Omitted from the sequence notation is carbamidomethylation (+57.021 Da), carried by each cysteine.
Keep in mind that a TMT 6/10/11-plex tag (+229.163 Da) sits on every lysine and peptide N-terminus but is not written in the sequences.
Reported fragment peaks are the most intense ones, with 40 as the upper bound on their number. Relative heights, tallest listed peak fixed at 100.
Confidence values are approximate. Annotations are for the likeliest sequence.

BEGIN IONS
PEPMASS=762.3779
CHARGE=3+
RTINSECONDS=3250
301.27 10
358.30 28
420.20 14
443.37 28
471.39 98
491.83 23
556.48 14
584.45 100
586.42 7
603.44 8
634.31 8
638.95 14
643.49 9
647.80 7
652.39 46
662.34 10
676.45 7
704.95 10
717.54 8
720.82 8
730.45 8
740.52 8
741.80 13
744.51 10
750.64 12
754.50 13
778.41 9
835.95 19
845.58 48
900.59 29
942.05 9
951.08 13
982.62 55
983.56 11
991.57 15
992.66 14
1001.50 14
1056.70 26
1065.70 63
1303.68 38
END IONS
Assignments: b19^2+ = 1065.70; b7 = 982.62; b6 = 845.58; y13^2+ = 652.39; y13 = 1303.68; b16^2+ = 900.59; b19-H2O^2+ = 1056.70; b7^2+ = 491.83; b15^2+ = 835.95; y9 = 991.57; b11-H2O^2+ = 638.95; b18^2+ = 1001.50; b14^2+ = 754.50; b17^2+ = 951.08; b7 M+1 = 983.56; b13^2+ = 704.95; y13-H2O^2+ = 643.49; y6 = 778.41; b17-H2O^2+ = 942.05; b10-H2O^2+ = 603.44; y14^2+ = 720.82; b5 = 717.54; b12^2+ = 676.45; b11^2+ = 647.80; b4 = 586.42
Candidate: LVSGMQHPGSAGGVYETTQH
Reliability: 0.99
Mods: only the fixed ones
Precursor mass error: +0.4 ppm
Bonds covered: 13 of 19
Protein match: Protein ERGIC-53 (LMAN1, P49257)
Organism: Homo sapiens
Observed mass: 2284.112 Da
Order not fixed by the main ion series: L1-G4, P8-A11

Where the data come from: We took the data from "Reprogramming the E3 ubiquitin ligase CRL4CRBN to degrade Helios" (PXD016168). Organism(s): Homo sapiens. Conditions of this sample: run type: fraction series; strain: Jurkat; material: cells; health: T-cell acute lymphoblastic leukemia cell line; time: 4 hours; tmt channels: vehicle (DMSO) x3, ALV1 1 µM, ALV2 1 µM; fraction: 12. Digested with trypsin. Mass spectrometer: Orbitrap Fusion Lumos. Fragmentation method: CID. Fragments were measured at unit resolution, so match them within 0.5 m/z.